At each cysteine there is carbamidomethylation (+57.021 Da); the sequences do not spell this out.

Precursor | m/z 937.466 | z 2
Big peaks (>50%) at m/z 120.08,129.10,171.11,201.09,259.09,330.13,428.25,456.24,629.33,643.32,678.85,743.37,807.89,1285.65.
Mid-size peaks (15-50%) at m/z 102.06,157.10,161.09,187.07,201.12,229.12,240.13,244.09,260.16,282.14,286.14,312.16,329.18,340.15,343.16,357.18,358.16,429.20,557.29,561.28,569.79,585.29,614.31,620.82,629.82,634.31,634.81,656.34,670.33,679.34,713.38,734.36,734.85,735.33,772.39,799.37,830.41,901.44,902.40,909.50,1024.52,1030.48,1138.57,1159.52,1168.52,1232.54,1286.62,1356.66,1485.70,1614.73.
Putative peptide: VGEGIEKPVDNFAEEVAA, 0.99
Modifications: none
Chemical formula: C82H128N20O30
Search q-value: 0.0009
Measured neutral mass: 1872.917 Da
Cleavage: one end was not made by the enzyme
Fragment annotation: 129.10: a2, 807.89: b15²⁺, 259.09: internal-EE, 120.08: imm F, 743.37: b14²⁺, 643.32: b12²⁺, 330.13: internal-AEE, 678.85: b13²⁺, 428.25: a5, 1285.65: b12, 201.09: internal-AE, 456.24: b5, 171.11: internal-GI, 585.29: b6, 1356.66: b13, 1138.57: b11, 713.38: b7, 1614.73: b15, 161.09: y2, 909.50: b9, 734.85: b14-NH3²⁺, 1485.70: b14, 358.16: internal-EEV, 229.12: internal-EV, 569.79: b11²⁺, 429.20: internal-EGIE, 201.12: internal-EV-CO, 286.14: b3, 244.09: internal-GEG, 102.06: imm E, 799.37: b15-NH3²⁺, 670.33: b13-NH3²⁺, 312.16: internal-PVD, 343.16: b4, 260.16: y3, 734.36: b14-H2O²⁺, 634.81: b12-NH3²⁺, 357.18: internal-GEGI, 157.10: b2, 187.07: internal-GE, 557.29: a6, 1024.52: b10, 340.15: internal-EEV-H2O, 634.31: b12-H2O²⁺, 561.28: b11-NH3²⁺

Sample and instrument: The digestion used trypsin. Run on Q Exactive, fragmented with HCD.